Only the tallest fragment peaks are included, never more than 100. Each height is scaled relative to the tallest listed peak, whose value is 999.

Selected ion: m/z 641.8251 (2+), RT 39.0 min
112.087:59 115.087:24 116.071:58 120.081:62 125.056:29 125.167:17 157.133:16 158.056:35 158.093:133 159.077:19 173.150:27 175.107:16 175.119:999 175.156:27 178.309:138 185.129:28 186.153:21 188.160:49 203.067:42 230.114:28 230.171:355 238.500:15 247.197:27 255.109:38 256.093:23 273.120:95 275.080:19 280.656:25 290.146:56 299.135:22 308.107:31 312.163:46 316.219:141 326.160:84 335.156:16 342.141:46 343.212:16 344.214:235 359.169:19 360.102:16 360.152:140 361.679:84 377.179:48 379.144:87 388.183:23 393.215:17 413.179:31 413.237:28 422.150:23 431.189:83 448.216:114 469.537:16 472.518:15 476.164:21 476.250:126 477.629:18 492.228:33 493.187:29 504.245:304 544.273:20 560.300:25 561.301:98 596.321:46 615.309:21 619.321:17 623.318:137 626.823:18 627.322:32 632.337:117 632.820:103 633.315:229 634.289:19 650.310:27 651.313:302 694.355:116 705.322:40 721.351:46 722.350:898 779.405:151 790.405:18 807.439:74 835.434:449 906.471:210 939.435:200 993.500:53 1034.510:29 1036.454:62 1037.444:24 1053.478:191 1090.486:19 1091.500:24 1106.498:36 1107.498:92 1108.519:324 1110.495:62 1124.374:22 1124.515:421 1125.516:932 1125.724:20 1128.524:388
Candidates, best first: {"[TMT6plex]-NC[Carbamidomethyl]FAIASDR": "very strong, 99%"}
PTMs: a TMT 6/10/11-plex tag on the N-terminus and carbamidomethylation on C2
Chemical formula: C51[13C]4H88N15[15N]O17S
Precursor error: +1.4 ppm
Share of listed intensity explained: 62%
Bonds covered: 8 of 8
Observed mass: 1281.636 Da
Peak annotations:
175.119,y(1)
290.146,y(2)
377.179,y(3)
448.216,y(4)
561.301,y(5)
632.337,y(6)
779.405,y(7)
939.435,y(8)
344.214,b(1)
504.245,b(2)
651.313,b(3)
722.350,b(4)
835.434,b(5)
906.471,b(6)
993.500,b(7)
158.093,y(1)-NH3
273.120,y(2)-NH3
359.169,y(3)-H2O
360.152,y(3)-NH3
431.189,y(4)-NH3
544.273,y(5)-NH3
615.309,y(6)-NH3
634.289,b(3)-NH3
705.322,b(4)-NH3
1091.500,b(8)-NH3
316.219,a(1)
476.250,a(2)
623.318,a(3)
694.355,a(4)
807.439,a(5)
632.820,prec-H2O²⁺
633.315,prec-NH3²⁺
157.133,internal AI-CO
159.077,internal AS
185.129,internal AI
203.067,internal SD
308.107,internal C[Carbamidomethyl]F
379.144,internal C[Carbamidomethyl]FA
492.228,internal C[Carbamidomethyl]FAI
112.087,imm(R-NH3)
120.081,imm(F)
230.171,whole tag

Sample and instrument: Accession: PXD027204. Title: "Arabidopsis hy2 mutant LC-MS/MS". Taxon: Arabidopsis thaliana. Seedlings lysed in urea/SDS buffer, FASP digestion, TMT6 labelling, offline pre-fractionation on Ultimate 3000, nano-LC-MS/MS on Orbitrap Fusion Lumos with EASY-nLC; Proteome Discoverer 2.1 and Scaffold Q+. Conditions of this sample: strain: Col-4; material: seedlings; genotype: wild type; medium: half-strength Murashige and Skoog, 1% sucrose, agar; fraction: 5. Enzyme: trypsin. Peptides were fragmented with HCD and the spectra were recorded on Orbitrap Fusion Lumos.